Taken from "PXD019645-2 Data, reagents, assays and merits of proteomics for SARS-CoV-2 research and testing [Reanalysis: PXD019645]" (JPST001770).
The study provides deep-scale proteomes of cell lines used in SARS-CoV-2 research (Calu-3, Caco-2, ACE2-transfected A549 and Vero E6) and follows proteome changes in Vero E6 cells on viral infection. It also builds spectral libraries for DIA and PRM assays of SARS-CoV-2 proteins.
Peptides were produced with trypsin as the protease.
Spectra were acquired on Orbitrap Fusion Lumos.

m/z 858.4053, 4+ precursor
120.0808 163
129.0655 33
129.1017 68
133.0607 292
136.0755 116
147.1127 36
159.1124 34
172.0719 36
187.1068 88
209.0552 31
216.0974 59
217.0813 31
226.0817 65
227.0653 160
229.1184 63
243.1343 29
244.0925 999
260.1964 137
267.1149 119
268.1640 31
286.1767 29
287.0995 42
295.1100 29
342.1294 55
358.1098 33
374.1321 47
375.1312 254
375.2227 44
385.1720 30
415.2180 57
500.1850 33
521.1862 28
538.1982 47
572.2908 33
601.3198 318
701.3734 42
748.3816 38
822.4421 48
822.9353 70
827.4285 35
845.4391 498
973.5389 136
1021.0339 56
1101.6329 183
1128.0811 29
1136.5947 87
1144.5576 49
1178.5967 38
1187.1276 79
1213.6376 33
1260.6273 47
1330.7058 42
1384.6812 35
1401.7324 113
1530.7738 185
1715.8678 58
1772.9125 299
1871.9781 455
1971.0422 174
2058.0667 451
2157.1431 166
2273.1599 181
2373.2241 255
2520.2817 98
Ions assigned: 147.1127 [y1]; 260.1964 [y2]; 375.2227 [y3]; 601.3198 [y5]; 748.3816 [y6]; 845.4391 [y7]; 973.5389 [y8]; 1101.6329 [y9]; 1330.7058 [y11]; 1401.7324 [y12]; 701.3734 [y12^2+]; 1530.7738 [y13]; 822.4421 [y14^2+]; 1772.9125 [y15]; 1871.9781 [y16]; 1971.0422 [y17]; 2058.0667 [y18]; 2157.1431 [y19]; 1136.5947 [y20^2+]; 2373.2241 [y21]; 1187.1276 [y21^2+]; 2520.2817 [y22]; 1260.6273 [y22^2+]; 244.0925 [b2]; 375.1312 [b3]; 538.1982 [b4]; 129.1017 [y1-H2O]; 827.4285 [y7-H2O]; 1021.0339 [y18-NH3^2+]; 1128.0811 [y20-NH3^2+]; 1178.5967 [y21-NH3^2+]; 226.0817 [b2-H2O]; 227.0653 [b2-NH3]; 358.1098 [b3-NH3]; 216.0974 [a2]; 159.1124 [VS-CO internal]; 172.0719 [GN internal]; 187.1068 [VS internal]; 217.0813 [TD internal]; 229.1184 [VE internal]; 243.1343 [EI internal]; 267.1149 [MY-CO internal]; 268.1640 [VSV-H2O internal]; 286.1767 [VSV internal]; 287.0995 [DGN internal]; 295.1100 [MY internal]; 342.1294 [PED internal]; 374.1321 [SDGN internal]; 415.2180 [SVVE internal]; 120.0808 [imm F]; 136.0755 [imm Y]
Top hit: DQMYSDGNFTDVSVVEIEANDKKPFPEDLK 99%
Chemical formula: C150H228N36O54S
Precursor error: -0.0 ppm
Bonds covered: 23 of 29
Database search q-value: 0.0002